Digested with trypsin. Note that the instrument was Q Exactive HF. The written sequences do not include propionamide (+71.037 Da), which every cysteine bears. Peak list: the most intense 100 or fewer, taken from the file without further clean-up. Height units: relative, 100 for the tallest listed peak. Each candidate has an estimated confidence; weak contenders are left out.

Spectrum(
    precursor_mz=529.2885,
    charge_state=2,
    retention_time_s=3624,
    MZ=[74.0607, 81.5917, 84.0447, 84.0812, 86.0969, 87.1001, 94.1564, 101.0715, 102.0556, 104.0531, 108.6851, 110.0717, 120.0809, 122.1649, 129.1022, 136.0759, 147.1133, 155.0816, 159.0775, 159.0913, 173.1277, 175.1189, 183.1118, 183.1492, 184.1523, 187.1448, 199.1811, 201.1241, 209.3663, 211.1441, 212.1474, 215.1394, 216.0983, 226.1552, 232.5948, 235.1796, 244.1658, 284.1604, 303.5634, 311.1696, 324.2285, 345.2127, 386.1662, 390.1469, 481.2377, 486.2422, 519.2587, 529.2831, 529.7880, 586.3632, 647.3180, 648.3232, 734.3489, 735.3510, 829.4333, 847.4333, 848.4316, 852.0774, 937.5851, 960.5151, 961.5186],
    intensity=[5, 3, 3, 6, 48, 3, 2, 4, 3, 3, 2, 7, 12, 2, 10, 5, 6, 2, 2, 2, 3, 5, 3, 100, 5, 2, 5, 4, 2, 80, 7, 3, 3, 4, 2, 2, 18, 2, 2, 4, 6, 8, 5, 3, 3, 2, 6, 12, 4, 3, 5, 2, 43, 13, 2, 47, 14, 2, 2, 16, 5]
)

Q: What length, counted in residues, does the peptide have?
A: 9 amino acid residues.

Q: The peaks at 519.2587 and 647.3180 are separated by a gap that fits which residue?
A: Gap 128.0593: glutamine (Q), residue mass 128.0586.

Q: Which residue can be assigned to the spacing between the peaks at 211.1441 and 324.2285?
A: Gap: 113.0844 | Match: leucine or isoleucine (L/I) | Residue mass: 113.0841

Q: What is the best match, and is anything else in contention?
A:
#1 PLISQCTPK: 99%

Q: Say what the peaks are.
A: imm. T at 74.0607, imm. Q-NH3 at 84.0447, imm. K-NH3 at 84.0812, imm. L/I at 86.0969, imm. L/I isotope at 87.1001, imm. Q at 101.0715, y1-H2O+ at 129.1022, y1+ at 147.1133, internal-IS-CO at 173.1277, internal-IS-H2O at 183.1118, a2+ at 183.1492, a2+ isotope at 184.1523, internal-IS at 201.1241, b2+ at 211.1441, b2+ isotope at 212.1474, internal-SQ at 216.0983, y2-H2O+ at 226.1552, y2+ at 244.1658, b3+ at 324.2285, y3+ at 345.2127, internal-SQC at 390.1469, y4+ at 519.2587, y5+ at 647.3180, y5+ isotope at 648.3232, y6+ at 734.3489, y6+ isotope at 735.3510, y7+ at 847.4333, y7+ isotope at 848.4316, y8+ at 960.5151, y8+ isotope at 961.5186

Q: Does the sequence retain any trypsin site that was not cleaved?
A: No site was missed.

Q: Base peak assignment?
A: m/z 183.1492 is labelled a2+, which refers to the first 2 residues (PL), charge 1+, minus CO.

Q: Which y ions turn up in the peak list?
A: y1, y2, y3, y4, y5, y6, y7 and y8.

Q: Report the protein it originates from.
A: Malate dehydrogenase, mitochondrial (MDH2, Q32LG3), residues 207 to 215.